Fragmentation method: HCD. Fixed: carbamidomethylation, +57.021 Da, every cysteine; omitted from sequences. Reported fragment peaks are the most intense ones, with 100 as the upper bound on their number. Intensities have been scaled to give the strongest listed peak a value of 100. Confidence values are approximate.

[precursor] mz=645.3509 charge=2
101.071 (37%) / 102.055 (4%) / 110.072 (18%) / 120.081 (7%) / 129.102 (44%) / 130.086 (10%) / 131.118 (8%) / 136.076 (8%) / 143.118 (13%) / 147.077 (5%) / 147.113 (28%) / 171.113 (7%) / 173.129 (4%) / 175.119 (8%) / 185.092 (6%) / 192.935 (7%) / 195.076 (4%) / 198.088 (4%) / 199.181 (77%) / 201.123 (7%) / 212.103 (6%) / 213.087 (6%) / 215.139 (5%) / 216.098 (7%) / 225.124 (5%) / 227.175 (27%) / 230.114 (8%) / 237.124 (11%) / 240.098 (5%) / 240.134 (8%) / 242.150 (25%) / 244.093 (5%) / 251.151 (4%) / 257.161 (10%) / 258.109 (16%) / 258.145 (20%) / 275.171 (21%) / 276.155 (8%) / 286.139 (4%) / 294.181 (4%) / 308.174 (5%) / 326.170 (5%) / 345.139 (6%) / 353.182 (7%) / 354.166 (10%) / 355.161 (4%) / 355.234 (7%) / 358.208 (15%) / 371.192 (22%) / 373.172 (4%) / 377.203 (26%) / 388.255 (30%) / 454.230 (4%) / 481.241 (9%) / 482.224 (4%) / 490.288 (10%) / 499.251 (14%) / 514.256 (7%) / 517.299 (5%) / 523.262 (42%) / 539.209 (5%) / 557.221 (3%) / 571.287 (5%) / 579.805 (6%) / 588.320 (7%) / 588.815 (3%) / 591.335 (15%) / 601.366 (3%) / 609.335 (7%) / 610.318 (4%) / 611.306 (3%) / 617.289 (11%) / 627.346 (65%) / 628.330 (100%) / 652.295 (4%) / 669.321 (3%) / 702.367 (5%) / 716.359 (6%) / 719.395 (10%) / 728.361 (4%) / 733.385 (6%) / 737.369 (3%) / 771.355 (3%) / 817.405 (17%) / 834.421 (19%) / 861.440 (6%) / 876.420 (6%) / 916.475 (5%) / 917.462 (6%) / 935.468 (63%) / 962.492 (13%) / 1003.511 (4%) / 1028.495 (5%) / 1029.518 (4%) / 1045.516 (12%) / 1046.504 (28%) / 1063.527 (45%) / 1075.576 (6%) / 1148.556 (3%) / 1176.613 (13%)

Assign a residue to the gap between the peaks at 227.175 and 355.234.
The spacing of 128.059 matches glutamine (Q), whose residue mass is 128.059.

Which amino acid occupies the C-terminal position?
Lysine [K].

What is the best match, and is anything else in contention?
ILQTDQTLTEK - 0.99

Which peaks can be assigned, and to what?
101.071 is immonium Q, 102.055 is immonium E, 129.102 is y1-H2O, 130.086 is y1-NH3, 147.113 is y1, 199.181 is a2, 227.175 is b2, 258.145 is y2-H2O, 276.155 is y2, 345.139 is int(QTD), 355.234 is b3, 377.203 is y3, 490.288 is y4, 523.262 is y9-H2O++, 579.805 is y10-H2O++, 588.815 is y10++, 591.335 is y5, 702.367 is y6-NH3, 719.395 is y6, 834.421 is y7, 917.462 is y8-H2O, 935.468 is y8, 1045.516 is y9-H2O, 1046.504 is y9-NH3, 1063.527 is y9, 1176.613 is y10

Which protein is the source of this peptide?
Guanylate-binding protein 1 (GBP1, P32455), residues 475 to 485.

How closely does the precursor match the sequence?
From the calculated m/z, 645.3510, an error of -0.2 ppm follows.

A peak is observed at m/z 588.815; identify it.
Peak at m/z 588.815, assigned y10++: the last 10 residues (LQTDQTLTEK), charge 2+.

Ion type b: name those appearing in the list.
b2 and b3.